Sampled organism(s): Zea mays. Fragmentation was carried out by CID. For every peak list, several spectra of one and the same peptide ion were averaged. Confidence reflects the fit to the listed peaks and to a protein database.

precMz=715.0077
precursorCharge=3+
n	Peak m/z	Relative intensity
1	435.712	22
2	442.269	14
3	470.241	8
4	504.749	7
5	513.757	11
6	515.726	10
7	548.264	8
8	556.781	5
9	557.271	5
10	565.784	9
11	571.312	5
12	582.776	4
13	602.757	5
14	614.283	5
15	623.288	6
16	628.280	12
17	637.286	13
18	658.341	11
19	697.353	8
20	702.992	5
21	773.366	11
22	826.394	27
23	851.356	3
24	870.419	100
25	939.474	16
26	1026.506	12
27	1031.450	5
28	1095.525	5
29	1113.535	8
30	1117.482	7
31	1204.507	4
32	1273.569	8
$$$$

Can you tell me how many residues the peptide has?
Its length is 20 residues.

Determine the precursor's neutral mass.
Multiplying (m/z − 1.00728) by 3 gives a neutral mass of 2142.001 Da.

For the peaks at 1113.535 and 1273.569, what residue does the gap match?
The spacing comes out at 160.034. That corresponds to cysteine (C) with carbamidomethylation, residue mass 160.031.

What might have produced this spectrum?
SDRPLGAELSSC(+57.02)PDSEPLGR (prob. 0.99)

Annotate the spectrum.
{"y8++": 435.712, "y4+": 442.269, "b9++": 470.241, "b10-H2O++": 504.749, "b10++": 513.757, "y9++": 515.726, "b11-H2O++": 548.264, "b11++": 557.271, "y5+": 571.312, "y11++": 602.757, "b12-H2O++": 628.280, "b12++": 637.286, "y6+": 658.341, "b7+": 697.353, "y7+": 773.366, "b8+": 826.394, "b16++": 851.356, "y8+": 870.419, "b9+": 939.474, "b10+": 1026.506, "b11-H2O+": 1095.525, "b11+": 1113.535, "y10+": 1117.482, "y11+": 1204.507, "b12+": 1273.569}

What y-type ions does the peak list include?
y4, y5, y6, y7, y8, y9, y10 and y11.